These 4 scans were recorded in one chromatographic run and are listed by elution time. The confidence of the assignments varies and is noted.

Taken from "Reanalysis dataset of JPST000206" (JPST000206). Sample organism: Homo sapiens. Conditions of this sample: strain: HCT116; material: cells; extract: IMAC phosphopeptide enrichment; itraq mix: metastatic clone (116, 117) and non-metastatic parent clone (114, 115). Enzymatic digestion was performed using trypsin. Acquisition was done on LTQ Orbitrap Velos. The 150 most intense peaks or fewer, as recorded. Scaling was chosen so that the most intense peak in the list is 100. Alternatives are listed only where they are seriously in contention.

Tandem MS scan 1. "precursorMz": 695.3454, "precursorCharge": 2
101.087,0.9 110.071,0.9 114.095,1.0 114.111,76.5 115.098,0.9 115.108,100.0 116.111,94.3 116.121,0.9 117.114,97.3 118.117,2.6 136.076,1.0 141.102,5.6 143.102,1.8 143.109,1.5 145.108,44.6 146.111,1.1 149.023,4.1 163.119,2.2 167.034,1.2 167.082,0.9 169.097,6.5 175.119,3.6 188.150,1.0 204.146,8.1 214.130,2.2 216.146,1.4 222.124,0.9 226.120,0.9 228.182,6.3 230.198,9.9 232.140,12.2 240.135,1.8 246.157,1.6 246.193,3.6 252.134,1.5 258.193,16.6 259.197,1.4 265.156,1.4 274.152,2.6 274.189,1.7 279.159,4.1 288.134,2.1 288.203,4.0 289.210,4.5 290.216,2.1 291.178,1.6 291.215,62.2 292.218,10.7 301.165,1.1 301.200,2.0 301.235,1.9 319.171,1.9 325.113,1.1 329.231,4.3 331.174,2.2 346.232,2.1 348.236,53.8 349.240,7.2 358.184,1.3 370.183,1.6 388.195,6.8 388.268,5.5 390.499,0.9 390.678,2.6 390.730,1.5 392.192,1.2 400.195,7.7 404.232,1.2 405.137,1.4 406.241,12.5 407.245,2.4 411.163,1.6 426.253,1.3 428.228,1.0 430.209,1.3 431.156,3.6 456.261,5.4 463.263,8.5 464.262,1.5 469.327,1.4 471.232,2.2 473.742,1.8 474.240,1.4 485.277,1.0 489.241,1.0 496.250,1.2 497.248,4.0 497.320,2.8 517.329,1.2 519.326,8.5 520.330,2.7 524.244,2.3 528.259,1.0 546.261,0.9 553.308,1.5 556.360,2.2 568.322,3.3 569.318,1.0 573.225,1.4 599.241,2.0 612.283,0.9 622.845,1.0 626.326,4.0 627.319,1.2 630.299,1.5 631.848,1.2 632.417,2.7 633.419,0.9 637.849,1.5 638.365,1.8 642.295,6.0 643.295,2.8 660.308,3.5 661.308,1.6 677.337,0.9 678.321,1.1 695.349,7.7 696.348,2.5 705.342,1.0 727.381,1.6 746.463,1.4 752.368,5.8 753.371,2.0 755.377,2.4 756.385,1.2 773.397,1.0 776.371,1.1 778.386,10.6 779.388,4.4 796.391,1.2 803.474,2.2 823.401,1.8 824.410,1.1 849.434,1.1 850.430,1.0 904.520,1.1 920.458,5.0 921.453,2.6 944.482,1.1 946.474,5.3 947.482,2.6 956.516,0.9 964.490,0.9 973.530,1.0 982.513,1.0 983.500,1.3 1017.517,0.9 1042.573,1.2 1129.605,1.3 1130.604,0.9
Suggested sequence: (+144.10)-SSS(+79.97)TGNLLDK(+144.10) [0.90]
Matched intensity: 62%
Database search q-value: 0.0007
Protein match: BAR/IMD domain-containing adapter protein 2 (BAIAP2, Q9UQB8)
Protein positions: 452-461
Precursor neutral mass: 1388.676 Da
Fragment ions:
reporter ion	114.111
reporter ion	115.108
reporter ion	116.111
reporter ion	116.121
reporter ion	117.114
reporter ion isotope	118.117
whole tag	145.108
whole tag isotope	146.111
a1	204.146
b1	232.140
y1-NH3	274.189
a2	291.178
y1	291.215
y1 isotope	292.218
b2-H2O	301.165
b2	319.171
b3-H3PO4	388.195
y2	406.241
y2 isotope	407.245
b4-H3PO4	489.241
y3	519.326
y3 isotope	520.330
b5-H3PO4	546.261
y4	632.417
y4 isotope	633.419
b6-H3PO4	660.308
b6-H3PO4 isotope	661.308
p^2	695.349
b7-H3PO4	773.397
y6	803.474
y7	904.520

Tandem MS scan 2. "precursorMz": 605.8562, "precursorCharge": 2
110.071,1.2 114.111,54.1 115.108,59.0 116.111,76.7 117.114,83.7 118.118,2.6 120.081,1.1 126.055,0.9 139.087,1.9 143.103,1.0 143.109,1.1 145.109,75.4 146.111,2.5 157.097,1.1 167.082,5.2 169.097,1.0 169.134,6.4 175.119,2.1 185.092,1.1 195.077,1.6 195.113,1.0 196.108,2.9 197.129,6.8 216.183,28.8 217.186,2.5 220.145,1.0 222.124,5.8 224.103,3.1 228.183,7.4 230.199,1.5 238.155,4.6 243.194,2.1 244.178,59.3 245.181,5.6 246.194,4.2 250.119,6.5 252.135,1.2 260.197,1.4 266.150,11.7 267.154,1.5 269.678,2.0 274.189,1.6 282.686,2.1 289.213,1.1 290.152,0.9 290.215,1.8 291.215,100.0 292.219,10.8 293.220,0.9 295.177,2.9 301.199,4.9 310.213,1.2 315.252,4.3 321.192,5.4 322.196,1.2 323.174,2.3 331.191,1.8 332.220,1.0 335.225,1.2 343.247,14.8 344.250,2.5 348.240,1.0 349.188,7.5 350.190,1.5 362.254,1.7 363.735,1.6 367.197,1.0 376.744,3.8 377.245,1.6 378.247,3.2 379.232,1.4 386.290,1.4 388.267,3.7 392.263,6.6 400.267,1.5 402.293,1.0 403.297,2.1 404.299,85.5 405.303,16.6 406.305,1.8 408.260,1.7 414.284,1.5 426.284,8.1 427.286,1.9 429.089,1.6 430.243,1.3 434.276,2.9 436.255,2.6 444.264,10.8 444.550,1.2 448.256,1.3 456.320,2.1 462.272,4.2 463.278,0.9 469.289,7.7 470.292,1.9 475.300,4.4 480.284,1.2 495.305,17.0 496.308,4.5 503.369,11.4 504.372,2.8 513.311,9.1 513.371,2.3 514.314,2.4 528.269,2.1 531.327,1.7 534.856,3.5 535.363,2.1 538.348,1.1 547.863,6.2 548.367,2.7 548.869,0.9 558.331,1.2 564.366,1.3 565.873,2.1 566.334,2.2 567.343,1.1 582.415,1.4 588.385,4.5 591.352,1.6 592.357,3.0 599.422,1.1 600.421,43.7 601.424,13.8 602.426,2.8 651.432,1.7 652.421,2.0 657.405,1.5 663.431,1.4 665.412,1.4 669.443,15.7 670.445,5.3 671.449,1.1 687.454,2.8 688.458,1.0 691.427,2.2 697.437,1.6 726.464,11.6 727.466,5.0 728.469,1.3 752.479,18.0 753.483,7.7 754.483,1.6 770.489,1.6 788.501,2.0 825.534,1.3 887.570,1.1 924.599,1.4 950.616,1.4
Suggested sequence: (+144.10)-VVTS(+79.97)PVLK(+144.10) [0.65]; (+144.10)-VVT(+79.97)SPVLK(+144.10) [0.30]
The peaks do not settle the modification site.
Protein match: DNA repair-scaffolding protein (SPIDR, Q14159)
Protein positions: 823-830
Precursor neutral mass: 1209.698 Da
Fragment ions under the best match:
reporter ion	114.111
reporter ion	115.108
reporter ion	116.111
reporter ion	117.114
reporter ion isotope	118.118
whole tag	145.109
whole tag isotope	146.111
int PV-CO	169.134
int PV	197.129
a1	216.183
a1 isotope	217.186
b1	244.178
b1 isotope	245.181
y1-NH3	274.189
y1	291.215
y1 isotope	292.219
y1 2nd isotope	293.220
int PVL	310.213
a2	315.252
y5-H3PO4^2	335.225
b2	343.247
b2 isotope	344.250
y2-H2O	386.290
y2	404.299
y2 isotope	405.303
y2 2nd isotope	406.305
b3-H2O	426.284
b3-H2O isotope	427.286
y3	503.369
y3 isotope	504.372
b4-H3PO4	513.311
b4-H3PO4 isotope	514.314
y4-H2O	582.415
y4	600.421
y4 isotope	601.424
y4 2nd isotope	602.426
y5-H3PO4	669.443
y5-H3PO4 isotope	670.445
y5-H3PO4 2nd isotope	671.449
y6-H3PO4	770.489

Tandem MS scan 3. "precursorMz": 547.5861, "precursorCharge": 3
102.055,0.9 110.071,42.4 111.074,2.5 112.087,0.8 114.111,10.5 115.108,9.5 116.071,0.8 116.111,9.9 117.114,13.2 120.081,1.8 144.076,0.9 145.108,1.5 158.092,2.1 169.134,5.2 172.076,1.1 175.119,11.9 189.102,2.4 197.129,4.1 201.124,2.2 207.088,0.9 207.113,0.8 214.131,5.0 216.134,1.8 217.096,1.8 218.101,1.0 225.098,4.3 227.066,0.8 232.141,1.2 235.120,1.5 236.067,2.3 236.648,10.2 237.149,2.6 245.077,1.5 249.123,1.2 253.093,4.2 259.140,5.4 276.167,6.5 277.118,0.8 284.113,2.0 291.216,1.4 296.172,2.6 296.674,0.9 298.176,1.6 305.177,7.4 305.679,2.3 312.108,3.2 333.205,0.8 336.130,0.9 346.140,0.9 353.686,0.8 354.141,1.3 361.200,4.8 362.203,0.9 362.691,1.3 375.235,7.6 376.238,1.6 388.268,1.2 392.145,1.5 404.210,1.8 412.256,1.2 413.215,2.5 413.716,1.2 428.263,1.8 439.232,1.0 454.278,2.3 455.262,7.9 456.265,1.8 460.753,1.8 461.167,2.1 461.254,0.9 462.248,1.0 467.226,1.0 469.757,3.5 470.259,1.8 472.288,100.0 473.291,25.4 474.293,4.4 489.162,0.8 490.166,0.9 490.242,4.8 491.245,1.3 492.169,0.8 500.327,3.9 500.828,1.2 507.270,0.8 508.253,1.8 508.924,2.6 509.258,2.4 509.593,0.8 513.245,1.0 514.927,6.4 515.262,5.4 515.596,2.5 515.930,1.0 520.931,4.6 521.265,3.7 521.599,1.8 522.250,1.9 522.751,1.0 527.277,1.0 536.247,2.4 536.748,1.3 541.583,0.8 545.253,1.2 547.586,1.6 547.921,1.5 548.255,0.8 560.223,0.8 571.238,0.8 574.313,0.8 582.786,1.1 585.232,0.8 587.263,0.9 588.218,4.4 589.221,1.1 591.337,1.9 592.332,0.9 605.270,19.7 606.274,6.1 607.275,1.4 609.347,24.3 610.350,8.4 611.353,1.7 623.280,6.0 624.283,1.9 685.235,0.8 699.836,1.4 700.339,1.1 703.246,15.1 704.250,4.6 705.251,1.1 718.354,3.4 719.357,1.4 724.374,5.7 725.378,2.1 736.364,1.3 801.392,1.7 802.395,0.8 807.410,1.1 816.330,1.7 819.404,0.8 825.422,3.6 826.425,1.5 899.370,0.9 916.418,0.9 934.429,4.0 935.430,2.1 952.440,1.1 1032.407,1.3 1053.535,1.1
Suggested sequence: (+144.10)-S(+79.97)FEDLTDHPVTR [0.99]
Matched intensity: 86%
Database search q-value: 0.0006
Protein match: Disintegrin and metalloproteinase domain-containing protein 17 (ADAM17, P78536)
Protein positions: 791-802
Precursor neutral mass: 1639.736 Da
Fragment ions:
Imm-E	102.055
Imm-H	110.071
Imm-H isotope	111.074
Imm-R-NH3	112.087
reporter ion	114.111
reporter ion	115.108
reporter ion	116.111
reporter ion	117.114
Imm-F	120.081
whole tag	145.108
y1-NH3	158.092
int PV-CO	169.134
y1	175.119
int PV	197.129
int VT	201.124
int DH-CO	225.098
int ED-H2O	227.066
int HP	235.120
y4^2	236.648
y4^2 isotope	237.149
int ED	245.077
int FE-CO	249.123
int DH	253.093
y2-NH3	259.140
y2	276.167
int FE	277.118
a1	284.113
y5-H2O^2	296.172
y5-H2O^2 isotope	296.674
int PVT	298.176
y5^2	305.177
y5^2 isotope	305.679
b1	312.108
int TDH-H2O	336.130
y6-H2O^2	353.686
int TDH	354.141
b2-H3PO4	361.200
b2-H3PO4 isotope	362.203
y6^2	362.691
y3	375.235
y3 isotope	376.238
int FED	392.145
y7-H2O^2	404.210
y7^2	413.215
y7^2 isotope	413.716
y4-H2O	454.278
y4-NH3	455.262
y4-NH3 isotope	456.265
y8-H2O^2	460.753
y8-H2O^2 isotope	461.254
int LTDH	467.226
y8^2	469.757
y8^2 isotope	470.259
y4	472.288
y4 isotope	473.291
y4 2nd isotope	474.293
b3-H3PO4	490.242
b3-H3PO4 isotope	491.245
p-H3PO4^3	514.927
p-H3PO4^3 isotope	515.262
p-H3PO4^3 2nd isotope	515.596
p-H3PO4^3 3rd isotope	515.930
b8-H3PO4^2	536.247
b8-H3PO4^2 isotope	536.748
p-H2O^3	541.583
p^3	547.586
p^3 isotope	547.921
p^3 2nd isotope	548.255
a3	560.223
y10-H2O^2	582.786
b8^2	585.232
b3	588.218
b3 isotope	589.221
y5-H2O	591.337
b4-H3PO4	605.270
b4-H3PO4 isotope	606.274
b4-H3PO4 2nd isotope	607.275
y5	609.347
y5 isotope	610.350
y5 2nd isotope	611.353
b4-H2O	685.235
b4	703.246
b4 isotope	704.250
b4 2nd isotope	705.251
b5-H3PO4	718.354
b5-H3PO4 isotope	719.357
y6	724.374
y6 isotope	725.378
y7-H2O	807.410
b5	816.330
b6-H3PO4	819.404
y7	825.422
y7 isotope	826.425
b6-H2O	899.370
b7-H3PO4	934.429
b7-H3PO4 isotope	935.430
b7	1032.407
y9	1053.535

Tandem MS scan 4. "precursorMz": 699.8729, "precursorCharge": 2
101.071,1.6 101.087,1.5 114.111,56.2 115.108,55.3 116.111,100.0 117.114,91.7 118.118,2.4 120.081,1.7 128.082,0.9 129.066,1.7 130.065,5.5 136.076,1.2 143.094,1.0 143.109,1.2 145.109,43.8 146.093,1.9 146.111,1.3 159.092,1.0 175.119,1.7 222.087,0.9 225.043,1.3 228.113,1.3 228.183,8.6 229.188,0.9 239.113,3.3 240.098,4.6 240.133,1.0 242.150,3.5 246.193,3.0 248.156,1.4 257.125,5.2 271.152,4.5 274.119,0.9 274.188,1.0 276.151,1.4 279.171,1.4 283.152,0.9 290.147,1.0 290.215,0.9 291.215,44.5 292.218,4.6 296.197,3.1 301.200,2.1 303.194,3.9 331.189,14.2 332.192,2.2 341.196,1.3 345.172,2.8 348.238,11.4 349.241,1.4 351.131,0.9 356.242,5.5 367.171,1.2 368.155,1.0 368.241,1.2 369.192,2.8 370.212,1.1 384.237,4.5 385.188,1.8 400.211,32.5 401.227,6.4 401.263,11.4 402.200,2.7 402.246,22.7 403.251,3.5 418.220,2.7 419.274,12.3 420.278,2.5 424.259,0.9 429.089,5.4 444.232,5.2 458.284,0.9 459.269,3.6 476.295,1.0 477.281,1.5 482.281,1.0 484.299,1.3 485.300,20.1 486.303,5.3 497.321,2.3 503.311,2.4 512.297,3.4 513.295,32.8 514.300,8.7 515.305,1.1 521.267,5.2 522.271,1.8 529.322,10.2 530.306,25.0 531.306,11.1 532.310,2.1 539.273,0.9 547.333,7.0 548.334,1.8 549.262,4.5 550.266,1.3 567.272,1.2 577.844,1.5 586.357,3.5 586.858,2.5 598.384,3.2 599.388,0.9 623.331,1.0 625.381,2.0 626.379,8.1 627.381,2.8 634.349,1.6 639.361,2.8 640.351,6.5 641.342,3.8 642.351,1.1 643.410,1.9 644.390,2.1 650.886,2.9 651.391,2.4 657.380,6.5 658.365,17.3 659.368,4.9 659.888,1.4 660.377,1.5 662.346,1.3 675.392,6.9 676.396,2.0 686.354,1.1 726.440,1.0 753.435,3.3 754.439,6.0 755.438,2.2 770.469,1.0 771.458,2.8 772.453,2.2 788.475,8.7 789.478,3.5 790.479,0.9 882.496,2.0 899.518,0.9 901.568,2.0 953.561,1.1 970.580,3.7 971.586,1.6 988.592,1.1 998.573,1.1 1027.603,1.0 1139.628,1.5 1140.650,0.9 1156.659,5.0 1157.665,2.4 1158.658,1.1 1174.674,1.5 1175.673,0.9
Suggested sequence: (+144.10)-WS(+79.97)LLQQQK(+144.10) [0.99]
Matched intensity: 74%
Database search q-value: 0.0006
Protein match: Keratin, type II cytoskeletal 8 (KRT8, P05787)
Protein positions: 123-130
Precursor neutral mass: 1397.731 Da
Fragment ions:
Imm-Q	101.071
reporter ion	114.111
reporter ion	115.108
reporter ion	116.111
reporter ion	117.114
reporter ion isotope	118.118
whole tag	145.109
whole tag isotope	146.111
Imm-W	159.092
int LQ	242.150
int QQ	257.125
y1-NH3	274.188
y1	291.215
y1 isotope	292.218
a1	303.194
b1	331.189
b1 isotope	332.192
int LQQ	370.212
b2-H3PO4	400.211
y2-H2O	401.263
y2-NH3	402.246
y2-NH3 isotope	403.251
y2	419.274
y2 isotope	420.278
b3-H3PO4	513.295
b3-H3PO4 isotope	514.300
b3-H3PO4 2nd isotope	515.305
y3-H2O	529.322
y3-NH3	530.306
y3-NH3 isotope	531.306
y3-NH3 2nd isotope	532.310
y3	547.333
y3 isotope	548.334
b4-H3PO4	626.379
b4-H3PO4 isotope	627.381
p-H3PO4^2	650.886
p-H3PO4^2 isotope	651.391
y4-H2O	657.380
y4-NH3	658.365
y4-NH3 isotope	659.368
y4-NH3 2nd isotope	660.377
y4	675.392
y4 isotope	676.396
b5-H3PO4	754.439
b5-H3PO4 isotope	755.438
y5	788.475
y5 isotope	789.478
y5 2nd isotope	790.479
b6-H3PO4	882.496
y6	901.568
y7-H3PO4	970.580
y7-H3PO4 isotope	971.586